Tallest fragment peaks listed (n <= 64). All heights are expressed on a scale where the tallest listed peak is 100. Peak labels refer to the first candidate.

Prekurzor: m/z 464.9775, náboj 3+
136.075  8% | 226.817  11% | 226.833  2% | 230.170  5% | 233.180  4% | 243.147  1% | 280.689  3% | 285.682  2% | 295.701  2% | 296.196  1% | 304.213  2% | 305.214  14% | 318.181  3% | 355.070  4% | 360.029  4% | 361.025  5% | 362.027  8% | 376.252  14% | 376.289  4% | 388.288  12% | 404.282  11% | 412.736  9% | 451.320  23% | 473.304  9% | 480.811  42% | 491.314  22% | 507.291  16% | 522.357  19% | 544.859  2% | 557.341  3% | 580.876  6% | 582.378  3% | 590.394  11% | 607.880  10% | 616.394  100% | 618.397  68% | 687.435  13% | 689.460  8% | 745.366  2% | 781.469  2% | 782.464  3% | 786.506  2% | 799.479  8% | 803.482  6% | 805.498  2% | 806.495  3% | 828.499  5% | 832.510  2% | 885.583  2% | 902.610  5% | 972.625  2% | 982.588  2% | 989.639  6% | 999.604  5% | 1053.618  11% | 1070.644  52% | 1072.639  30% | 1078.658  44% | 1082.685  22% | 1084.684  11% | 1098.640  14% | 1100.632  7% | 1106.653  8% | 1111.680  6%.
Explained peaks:
- 451.320: y1 +K[+304.2071]
- 304.213: y2^2 +R
- 902.610: y5 +PVV
- 989.639: y6 +S
- 404.282: b1 +[+304.2071]-V
- 491.314: b2 +S
- 687.435: b4 +PV
- 786.506: b5 +V
- 590.394: y2-17
- 295.701: y2-17^2
- 689.460: y3-17
- 885.583: y5-17
- 473.304: b2-18
- 376.289: a1
- 305.214: whole tag
Plausible peptides:
* [+304.2071]-VSPVVRK[+304.2071] | confident, 98%
Calculated mass: 1391.9110 Da; Precursor error: -0.2 ppm; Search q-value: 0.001

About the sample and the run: Enzyme used for proteolysis: trypsin. Recorded on Orbitrap Fusion Lumos.